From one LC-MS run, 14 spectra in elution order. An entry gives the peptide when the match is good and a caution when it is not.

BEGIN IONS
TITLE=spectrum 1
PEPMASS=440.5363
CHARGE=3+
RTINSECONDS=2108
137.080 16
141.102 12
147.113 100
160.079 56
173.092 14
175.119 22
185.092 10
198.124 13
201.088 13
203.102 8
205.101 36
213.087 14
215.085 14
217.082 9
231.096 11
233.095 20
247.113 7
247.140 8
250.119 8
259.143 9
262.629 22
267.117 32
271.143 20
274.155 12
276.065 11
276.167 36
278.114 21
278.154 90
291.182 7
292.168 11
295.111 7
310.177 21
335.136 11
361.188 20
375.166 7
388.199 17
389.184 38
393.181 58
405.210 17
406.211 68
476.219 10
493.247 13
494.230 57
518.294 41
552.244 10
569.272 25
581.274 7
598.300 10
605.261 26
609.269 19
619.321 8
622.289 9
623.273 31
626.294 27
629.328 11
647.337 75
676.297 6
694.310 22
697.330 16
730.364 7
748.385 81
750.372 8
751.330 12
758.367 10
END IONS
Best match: KYNYGAETN(deam)MK
Estimated probability: 99%
Calculated monoisotopic mass: 1318.5864 Da; Protein match: Egg-specific protein (693022, Q17219)
Annotation:
- y1, 147.113
- internal AE-CO, 173.092
- internal AE, 201.088
- internal ET-CO, 203.102
- internal ET-H2O, 213.087
- internal TN(deam), 217.082
- internal ET, 231.096
- internal YN-CO, 250.119
- b2-H2O, 274.155
- internal YN, 278.114
- y2, 278.154
- b2, 292.168
- internal NYG, 335.136
- b3-H2O, 388.199
- b3-NH3, 389.184
- y3, 393.181
- b3, 406.211
- y4-H2O, 476.219
- y4, 494.230
- b4-NH3, 552.244
- b4, 569.272
- a5, 598.300
- y5-H2O, 605.261
- b5-NH3, 609.269
- y5, 623.273
- b5, 626.294
- y6-H2O, 676.297
- y6, 694.310
- b6, 697.330
- y7, 751.330

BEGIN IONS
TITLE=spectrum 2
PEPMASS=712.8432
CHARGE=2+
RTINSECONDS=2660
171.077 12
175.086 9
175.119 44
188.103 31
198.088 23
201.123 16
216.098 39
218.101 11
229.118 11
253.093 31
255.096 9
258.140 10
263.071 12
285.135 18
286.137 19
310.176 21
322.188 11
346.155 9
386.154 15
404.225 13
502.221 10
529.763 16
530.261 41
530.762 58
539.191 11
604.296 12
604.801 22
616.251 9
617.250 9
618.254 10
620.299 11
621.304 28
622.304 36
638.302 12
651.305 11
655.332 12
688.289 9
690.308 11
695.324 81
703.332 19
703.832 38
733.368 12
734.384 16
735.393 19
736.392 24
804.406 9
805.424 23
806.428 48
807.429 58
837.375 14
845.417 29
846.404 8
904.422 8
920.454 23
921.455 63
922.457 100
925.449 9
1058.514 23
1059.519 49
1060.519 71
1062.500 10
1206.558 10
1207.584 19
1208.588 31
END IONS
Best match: unassigned

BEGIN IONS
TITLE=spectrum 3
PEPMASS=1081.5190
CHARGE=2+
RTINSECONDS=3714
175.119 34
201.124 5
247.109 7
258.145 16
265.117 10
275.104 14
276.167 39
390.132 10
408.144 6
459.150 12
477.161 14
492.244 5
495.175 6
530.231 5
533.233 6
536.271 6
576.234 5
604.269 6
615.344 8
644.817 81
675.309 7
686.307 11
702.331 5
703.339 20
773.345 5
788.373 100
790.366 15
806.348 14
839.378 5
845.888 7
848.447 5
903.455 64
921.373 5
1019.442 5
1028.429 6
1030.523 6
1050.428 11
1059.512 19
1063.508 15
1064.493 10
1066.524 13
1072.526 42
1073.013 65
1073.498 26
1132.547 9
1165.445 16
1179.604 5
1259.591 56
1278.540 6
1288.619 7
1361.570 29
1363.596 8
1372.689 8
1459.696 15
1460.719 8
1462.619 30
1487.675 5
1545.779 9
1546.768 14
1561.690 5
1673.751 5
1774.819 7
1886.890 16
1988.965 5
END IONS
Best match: SGILTDATDRNDLSPNSETR
Estimated probability: 99%
Calculated monoisotopic mass: 2161.0247 Da; Peptide ends: one end was not made by the enzyme
Annotation:
- y1, 175.119
- internal LS, 201.124
- b3, 258.145
- y2, 276.167
- y4, 492.244
- y11++, 644.817
- y6-NH3, 686.307
- y12++, 702.331
- y6, 703.339
- y7-NH3, 773.345
- y14++, 788.373
- y7, 790.366
- y15++, 845.888
- y8, 903.455
- b10, 1030.523
- p-H2O++, 1072.526
- p-NH3++, 1073.013
- b12, 1259.591
- y11, 1288.619
- b13, 1372.689
- b14, 1459.696
- y13-NH3, 1487.675
- y15-NH3, 1673.751
- b18, 1886.890

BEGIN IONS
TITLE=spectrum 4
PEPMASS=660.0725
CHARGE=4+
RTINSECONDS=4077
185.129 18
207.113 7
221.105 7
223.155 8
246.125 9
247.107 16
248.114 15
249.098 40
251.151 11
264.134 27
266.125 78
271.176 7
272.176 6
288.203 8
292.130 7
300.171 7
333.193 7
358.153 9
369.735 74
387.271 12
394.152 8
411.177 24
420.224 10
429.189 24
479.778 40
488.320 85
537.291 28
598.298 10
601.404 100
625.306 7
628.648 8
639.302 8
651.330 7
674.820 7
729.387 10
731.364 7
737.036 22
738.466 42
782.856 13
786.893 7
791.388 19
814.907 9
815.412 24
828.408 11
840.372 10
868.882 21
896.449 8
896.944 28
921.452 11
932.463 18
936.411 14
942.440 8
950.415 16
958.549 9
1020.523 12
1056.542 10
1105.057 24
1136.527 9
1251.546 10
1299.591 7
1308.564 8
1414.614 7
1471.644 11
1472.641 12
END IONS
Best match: HQYPVEEH(cam)TVATDDGYHLTVLR
Estimated probability: 60%
Alternative assignments: HQYPVE(cam)EHTVATDDGYHLTVLR, 5%; HQYPVEE(cam)HTVATDDGYHLTVLR, 5%; anything else, 30%
Annotation, assuming the first:
- internal HL-CO, 223.155
- b2-H2O, 248.114
- b2-NH3, 249.098
- internal HL, 251.151
- internal QY-CO, 264.134
- b2, 266.125
- y2-NH3, 271.176
- y2, 288.203
- internal QY, 292.130
- internal GYH, 358.153
- y6++, 369.735
- y3, 387.271
- b3-H2O, 411.177
- b3, 429.189
- y8++, 479.778
- y4, 488.320
- y9++, 537.291
- y5, 601.404
- b5, 625.306
- y16+++, 628.648
- b10++, 639.302
- b11++, 674.820
- y19+++, 737.036
- y6, 738.466
- b13++, 782.856
- y20+++, 791.388
- b14++, 840.372
- b15++, 868.882
- b16++, 950.415
- y8, 958.549
- y19++, 1105.057

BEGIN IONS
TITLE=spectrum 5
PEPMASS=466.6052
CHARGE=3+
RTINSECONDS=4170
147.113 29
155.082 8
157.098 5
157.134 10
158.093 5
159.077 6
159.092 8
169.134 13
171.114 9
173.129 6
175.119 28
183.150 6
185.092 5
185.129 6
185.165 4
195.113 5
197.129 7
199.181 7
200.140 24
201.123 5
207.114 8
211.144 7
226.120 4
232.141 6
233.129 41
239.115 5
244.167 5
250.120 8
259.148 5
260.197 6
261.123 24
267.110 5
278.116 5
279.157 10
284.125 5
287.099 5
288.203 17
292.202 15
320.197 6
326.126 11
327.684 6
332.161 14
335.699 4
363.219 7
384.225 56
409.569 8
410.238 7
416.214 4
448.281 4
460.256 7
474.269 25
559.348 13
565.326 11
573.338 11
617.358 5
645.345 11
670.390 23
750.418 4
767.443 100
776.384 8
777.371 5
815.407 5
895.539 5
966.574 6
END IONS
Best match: GIPYAKPPVGELR picked at isotope +1
Estimated probability: 99%
Calculated monoisotopic mass: 1395.7874 Da; Protein match: Carboxylic ester hydrolase (A0A8R2AXK6)
Annotation:
- internal VG, 157.098
- y1-NH3, 158.093
- internal PV-CO, 169.134
- b2, 171.114
- y1, 175.119
- internal IP-CO, 183.150
- internal PP, 195.113
- internal PV, 197.129
- internal AK, 200.140
- internal IP, 211.144
- internal PY-CO, 233.129
- internal PY, 261.123
- y2, 288.203
- internal PYA, 332.161
- y6++, 335.699
- y7++, 384.225
- y11+++, 409.569
- internal PYAK, 460.256
- y4, 474.269
- y10++, 565.326
- y5, 573.338
- y6, 670.390
- y7-NH3, 750.418
- y7, 767.443
- y8, 895.539
- y9, 966.574

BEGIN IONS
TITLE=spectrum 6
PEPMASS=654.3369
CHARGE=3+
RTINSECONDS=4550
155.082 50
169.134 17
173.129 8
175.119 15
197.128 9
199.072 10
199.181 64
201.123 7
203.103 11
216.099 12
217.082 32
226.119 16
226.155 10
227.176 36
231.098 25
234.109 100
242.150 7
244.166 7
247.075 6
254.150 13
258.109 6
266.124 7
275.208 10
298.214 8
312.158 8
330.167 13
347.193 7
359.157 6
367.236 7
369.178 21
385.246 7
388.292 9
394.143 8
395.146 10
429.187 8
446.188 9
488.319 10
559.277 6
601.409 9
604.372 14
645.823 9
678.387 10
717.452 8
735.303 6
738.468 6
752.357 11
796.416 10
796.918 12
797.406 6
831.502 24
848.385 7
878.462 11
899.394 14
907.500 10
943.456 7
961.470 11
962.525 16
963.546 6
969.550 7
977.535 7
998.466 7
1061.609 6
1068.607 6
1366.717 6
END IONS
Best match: GPVDPQTGM(ox)VMNITDLKK picked at isotope +1
Estimated probability: 98%
Calculated monoisotopic mass: 1958.9805 Da
Annotation:
- b2, 155.082
- a3, 226.155
- b3, 254.150
- y2, 275.208
- internal PVD, 312.158
- internal ITD, 330.167
- b4, 369.178
- y3, 388.292
- y5, 604.372
- y6, 717.452
- b8, 752.357
- y14++, 796.416
- y14++ iso1, 796.918
- y7, 831.502
- b9, 899.394
- y8, 962.525
- b10, 998.466
- y9, 1061.609
- y12, 1366.717

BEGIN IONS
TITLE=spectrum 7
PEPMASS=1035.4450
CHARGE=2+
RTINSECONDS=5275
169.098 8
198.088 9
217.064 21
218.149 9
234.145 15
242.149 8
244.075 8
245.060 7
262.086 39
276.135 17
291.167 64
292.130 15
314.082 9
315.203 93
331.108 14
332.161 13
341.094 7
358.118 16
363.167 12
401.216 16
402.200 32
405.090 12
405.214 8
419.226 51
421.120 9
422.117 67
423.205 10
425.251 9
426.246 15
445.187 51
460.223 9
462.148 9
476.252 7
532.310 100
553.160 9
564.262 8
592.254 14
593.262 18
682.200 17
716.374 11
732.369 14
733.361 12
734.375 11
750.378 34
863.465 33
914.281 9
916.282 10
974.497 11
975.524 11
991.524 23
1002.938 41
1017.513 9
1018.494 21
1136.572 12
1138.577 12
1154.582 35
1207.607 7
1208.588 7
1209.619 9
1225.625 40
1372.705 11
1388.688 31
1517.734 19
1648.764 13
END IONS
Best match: M(ox)NC(cam)MEYAYQLW(diox)LQGSK
Estimated probability: 90%
Calculated monoisotopic mass: 2068.8693 Da
Annotation:
- b2-CH4SO, 198.088
- y2, 234.145
- internal QL, 242.149
- b2-H2O, 244.075
- b2-NH3, 245.060
- b2, 262.086
- y3, 291.167
- internal YQ, 292.130
- internal LW(diox), 332.161
- b3-CH4SO, 358.118
- internal AYQ, 363.167
- y4-H2O, 401.216
- y4-NH3, 402.200
- b3-NH3, 405.090
- internal YQL, 405.214
- y4, 419.226
- internal C(cam)ME, 421.120
- b3, 422.117
- internal QLW(diox), 460.223
- internal AYQL, 476.252
- y5, 532.310
- b4, 553.160
- b5, 682.200
- y6-H2O, 732.369
- y6, 750.378
- y7, 863.465
- y8-NH3, 974.497
- y8, 991.524
- y9-H2O, 1136.572
- y9, 1154.582
- y10-H2O, 1207.607
- y10-NH3, 1208.588
- y10, 1225.625
- y11, 1388.688
- y12, 1517.734
- y13, 1648.764

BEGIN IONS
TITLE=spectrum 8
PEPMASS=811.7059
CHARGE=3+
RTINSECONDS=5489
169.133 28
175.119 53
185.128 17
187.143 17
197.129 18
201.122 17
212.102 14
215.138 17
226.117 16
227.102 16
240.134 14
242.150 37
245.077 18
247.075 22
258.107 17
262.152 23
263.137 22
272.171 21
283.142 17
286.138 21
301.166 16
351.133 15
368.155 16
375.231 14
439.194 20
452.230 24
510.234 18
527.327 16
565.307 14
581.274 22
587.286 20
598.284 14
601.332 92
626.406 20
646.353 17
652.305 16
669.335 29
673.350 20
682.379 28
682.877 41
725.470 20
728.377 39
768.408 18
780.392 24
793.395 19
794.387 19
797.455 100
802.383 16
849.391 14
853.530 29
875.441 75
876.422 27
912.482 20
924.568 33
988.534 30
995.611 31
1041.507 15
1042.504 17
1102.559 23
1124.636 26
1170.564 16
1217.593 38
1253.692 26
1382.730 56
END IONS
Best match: QQQAAAAVMDMDEEDPVPEISR picked at isotope +3
Estimated probability: 99%
Calculated monoisotopic mass: 2429.0839 Da; Protein match: vesicle-fusing ATPase (ter94, Q2V0H5)
Annotation:
- y1, 175.119
- internal AAV, 242.150
- y2, 262.152
- y5++, 301.166
- b3-NH3, 368.155
- y3, 375.231
- b4-NH3, 439.194
- b5-NH3, 510.234
- b6-NH3, 581.274
- b6, 598.284
- y5, 601.332
- b7-NH3, 652.305
- b7, 669.335
- y6-H2O, 682.379
- b8, 768.408
- y7, 797.455
- y8, 912.482
- y9, 1041.507
- y9 iso1, 1042.504
- y10, 1170.564

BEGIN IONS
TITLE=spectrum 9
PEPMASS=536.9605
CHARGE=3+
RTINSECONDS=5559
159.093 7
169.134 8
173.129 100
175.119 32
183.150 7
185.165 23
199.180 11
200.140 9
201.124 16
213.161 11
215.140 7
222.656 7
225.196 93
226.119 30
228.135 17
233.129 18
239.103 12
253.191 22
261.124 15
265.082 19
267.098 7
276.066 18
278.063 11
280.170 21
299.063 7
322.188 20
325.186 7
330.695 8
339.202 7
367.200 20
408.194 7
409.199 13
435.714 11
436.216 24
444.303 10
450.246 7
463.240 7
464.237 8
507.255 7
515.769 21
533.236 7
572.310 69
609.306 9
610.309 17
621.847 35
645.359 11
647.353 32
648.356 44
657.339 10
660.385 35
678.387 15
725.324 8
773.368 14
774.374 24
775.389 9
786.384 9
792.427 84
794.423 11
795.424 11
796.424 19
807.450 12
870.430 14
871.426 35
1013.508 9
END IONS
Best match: D(-h2o)GVLVINIEDDRIR
Estimated probability: 85%
Alternative assignments: anything else, 15%
Calculated monoisotopic mass: 1607.8631 Da
Annotation:
- y1, 175.119
- y3++, 222.656
- a3, 226.119
- y4++, 280.170
- a4, 339.202
- b4, 367.200
- y3, 444.303
- y8-NH3++, 507.255
- y8++, 515.769
- y9++, 572.310
- y10++, 621.847
- y5-NH3, 657.339
- y11++, 678.387
- y8-NH3, 1013.508

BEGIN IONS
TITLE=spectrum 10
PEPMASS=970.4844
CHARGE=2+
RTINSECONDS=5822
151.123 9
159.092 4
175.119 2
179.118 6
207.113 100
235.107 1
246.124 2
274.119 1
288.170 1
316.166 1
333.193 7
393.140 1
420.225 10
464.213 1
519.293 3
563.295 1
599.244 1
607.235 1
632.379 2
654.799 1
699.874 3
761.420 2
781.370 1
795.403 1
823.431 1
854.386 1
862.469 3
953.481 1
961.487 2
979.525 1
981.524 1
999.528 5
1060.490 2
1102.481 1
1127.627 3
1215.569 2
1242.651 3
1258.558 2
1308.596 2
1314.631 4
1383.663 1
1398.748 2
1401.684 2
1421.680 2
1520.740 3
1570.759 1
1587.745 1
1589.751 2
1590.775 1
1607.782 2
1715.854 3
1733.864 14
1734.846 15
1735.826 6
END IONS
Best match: unassigned

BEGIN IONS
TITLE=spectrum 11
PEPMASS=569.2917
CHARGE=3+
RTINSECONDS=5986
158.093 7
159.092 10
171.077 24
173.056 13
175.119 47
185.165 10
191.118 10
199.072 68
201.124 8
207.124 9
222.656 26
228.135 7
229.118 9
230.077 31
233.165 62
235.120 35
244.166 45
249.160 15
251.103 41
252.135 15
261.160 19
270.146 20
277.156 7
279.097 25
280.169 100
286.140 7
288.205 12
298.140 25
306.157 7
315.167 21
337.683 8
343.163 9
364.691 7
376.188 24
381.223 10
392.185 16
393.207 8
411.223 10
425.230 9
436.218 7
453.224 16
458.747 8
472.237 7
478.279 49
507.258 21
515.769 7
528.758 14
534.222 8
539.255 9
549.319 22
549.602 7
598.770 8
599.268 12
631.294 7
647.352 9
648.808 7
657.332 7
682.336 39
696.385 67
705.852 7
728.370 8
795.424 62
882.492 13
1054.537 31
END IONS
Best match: FLDYLGDSVFAPHPK
Estimated probability: 75%
Alternative assignments: anything else, 25%
Annotation:
- y3++, 191.118
- a2, 233.165
- y2, 244.166
- b2, 261.160
- internal LGD, 286.140
- internal APH, 306.157
- b3, 376.188
- y3, 381.223
- internal LDY, 392.185
- internal FAPH, 453.224
- y4, 478.279
- b4, 539.255
- y5, 549.319
- y12-NH3++, 657.332
- y6, 696.385
- y8, 882.492
- y10, 1054.537

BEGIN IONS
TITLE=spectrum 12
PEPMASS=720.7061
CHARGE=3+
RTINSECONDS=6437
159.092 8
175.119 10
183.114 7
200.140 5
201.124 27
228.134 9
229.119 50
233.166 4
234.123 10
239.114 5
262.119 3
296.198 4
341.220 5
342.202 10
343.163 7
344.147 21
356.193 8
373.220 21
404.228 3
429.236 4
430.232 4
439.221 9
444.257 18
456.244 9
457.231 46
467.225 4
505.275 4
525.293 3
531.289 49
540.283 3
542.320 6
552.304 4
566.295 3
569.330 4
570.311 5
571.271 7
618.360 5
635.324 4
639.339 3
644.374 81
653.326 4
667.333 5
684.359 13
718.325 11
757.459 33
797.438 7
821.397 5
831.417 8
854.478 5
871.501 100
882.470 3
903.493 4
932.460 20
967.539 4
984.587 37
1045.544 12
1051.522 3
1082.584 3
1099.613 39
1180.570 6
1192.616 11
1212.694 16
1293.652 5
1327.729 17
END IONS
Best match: HTDLVSWKFITLWENNR picked at isotope +1
Estimated probability: 90%
Calculated monoisotopic mass: 2158.0960 Da; Protein match: Low molecular mass lipoprotein PBMHP-12 (P09335)
Annotation:
- imm W, 159.092
- y1, 175.119
- b2, 239.114
- b4, 467.225
- b5, 566.295
- b6, 653.326
- y5, 718.325
- b7-H2O, 821.397
- y6, 831.417
- y14++, 903.493
- y7, 932.460
- y8, 1045.544
- y9, 1192.616

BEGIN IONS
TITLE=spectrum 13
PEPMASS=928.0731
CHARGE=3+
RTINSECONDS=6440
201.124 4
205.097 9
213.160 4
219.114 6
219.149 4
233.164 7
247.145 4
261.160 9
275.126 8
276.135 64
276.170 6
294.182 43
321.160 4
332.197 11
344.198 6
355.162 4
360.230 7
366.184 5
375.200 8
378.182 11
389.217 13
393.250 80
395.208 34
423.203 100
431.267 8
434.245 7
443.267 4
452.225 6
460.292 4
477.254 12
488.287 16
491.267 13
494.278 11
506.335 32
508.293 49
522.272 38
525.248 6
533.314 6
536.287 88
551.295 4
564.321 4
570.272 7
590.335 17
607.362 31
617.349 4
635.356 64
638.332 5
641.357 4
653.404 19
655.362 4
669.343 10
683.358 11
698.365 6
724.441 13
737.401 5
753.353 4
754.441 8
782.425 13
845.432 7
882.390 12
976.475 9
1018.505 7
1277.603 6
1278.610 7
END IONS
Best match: HHW(ox)YLEPSM(ox)YESDVMFFVYNR
Estimated probability: 35%
Alternative assignments: anything else, 65%
Annotation:
- b2, 275.126
- y3, 452.225
- y4, 551.295
- y5, 698.365
- b5, 753.353
- y6, 845.432
- b6, 882.390
- y7, 976.475
- y10, 1277.603
- y10 iso1, 1278.610

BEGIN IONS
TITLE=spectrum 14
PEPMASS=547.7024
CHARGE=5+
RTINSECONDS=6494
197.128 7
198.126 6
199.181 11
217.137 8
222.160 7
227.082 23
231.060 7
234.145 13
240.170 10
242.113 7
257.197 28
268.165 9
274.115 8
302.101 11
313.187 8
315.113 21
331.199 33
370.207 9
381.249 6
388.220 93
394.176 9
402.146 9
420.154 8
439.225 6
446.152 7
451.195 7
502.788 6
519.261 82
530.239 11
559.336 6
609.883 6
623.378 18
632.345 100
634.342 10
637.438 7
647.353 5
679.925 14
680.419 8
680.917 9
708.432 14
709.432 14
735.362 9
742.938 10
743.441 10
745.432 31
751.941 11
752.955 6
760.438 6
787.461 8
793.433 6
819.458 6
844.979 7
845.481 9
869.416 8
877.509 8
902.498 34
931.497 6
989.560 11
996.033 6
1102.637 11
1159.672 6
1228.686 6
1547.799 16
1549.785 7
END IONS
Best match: KKPVALLMH(cam)GLLGSADDWLLMGPSK
Estimated probability: 55%
Alternative assignments: KKPVALLM(cam)HGLLGSADDWLLMGPSK, 15%; anything else, 30%
Annotation, assuming the first:
- internal PV, 197.128
- internal DD, 231.060
- y2, 234.145
- b2-NH3, 240.170
- internal GPS, 242.113
- b2, 257.197
- internal PVA, 268.165
- internal ADD, 302.101
- y3-H2O, 313.187
- y3, 331.199
- y4-H2O, 370.207
- internal PVAL, 381.249
- y4, 388.220
- y5, 519.261
- b11++, 623.378
- y6, 632.345
- b6, 637.438
- b12++, 679.925
- b13++, 708.432
- b14-H2O++, 742.938
- b14-NH3++, 743.441
- y7, 745.432
- b14++, 751.941
- b15++, 787.461
- b16++, 844.979
- b16++ iso1, 845.481
- b17++, 902.498
- y8, 931.497

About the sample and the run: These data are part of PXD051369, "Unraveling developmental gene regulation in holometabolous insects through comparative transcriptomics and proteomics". Organism of origin: Bombyx mori. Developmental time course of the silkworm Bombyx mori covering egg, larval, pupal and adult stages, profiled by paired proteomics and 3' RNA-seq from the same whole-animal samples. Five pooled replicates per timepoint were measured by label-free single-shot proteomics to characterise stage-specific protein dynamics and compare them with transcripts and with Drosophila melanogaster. The sample: material: whole animal; time: egg, freshly laid (white); stage: egg. Proteolysis was carried out with trypsin. Tandem mass spectra were obtained on Orbitrap Exploris 480 by means of HCD fragmentation.